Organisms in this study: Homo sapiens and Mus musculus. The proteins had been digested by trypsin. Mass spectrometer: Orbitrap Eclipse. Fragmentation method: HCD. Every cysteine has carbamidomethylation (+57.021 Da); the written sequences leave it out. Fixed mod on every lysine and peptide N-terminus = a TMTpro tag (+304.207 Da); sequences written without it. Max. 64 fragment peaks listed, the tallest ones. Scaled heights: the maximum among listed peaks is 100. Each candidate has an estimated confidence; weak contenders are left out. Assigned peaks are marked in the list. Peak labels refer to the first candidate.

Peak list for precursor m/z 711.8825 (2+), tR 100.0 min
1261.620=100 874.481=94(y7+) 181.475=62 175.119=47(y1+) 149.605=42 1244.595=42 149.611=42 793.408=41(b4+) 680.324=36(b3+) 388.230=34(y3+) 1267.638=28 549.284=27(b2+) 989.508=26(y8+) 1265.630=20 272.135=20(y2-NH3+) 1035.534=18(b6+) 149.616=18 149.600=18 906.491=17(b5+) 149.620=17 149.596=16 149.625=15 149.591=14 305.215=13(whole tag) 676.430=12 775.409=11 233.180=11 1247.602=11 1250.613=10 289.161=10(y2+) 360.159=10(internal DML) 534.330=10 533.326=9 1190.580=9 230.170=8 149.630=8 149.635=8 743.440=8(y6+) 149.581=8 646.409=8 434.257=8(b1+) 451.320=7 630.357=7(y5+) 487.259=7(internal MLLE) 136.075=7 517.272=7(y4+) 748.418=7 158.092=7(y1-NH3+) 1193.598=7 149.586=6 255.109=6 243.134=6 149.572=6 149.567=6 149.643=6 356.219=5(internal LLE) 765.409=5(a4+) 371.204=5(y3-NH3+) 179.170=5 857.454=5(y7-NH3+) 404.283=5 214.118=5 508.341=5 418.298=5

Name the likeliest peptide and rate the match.
EDMLLEVNR (confidence 0.99)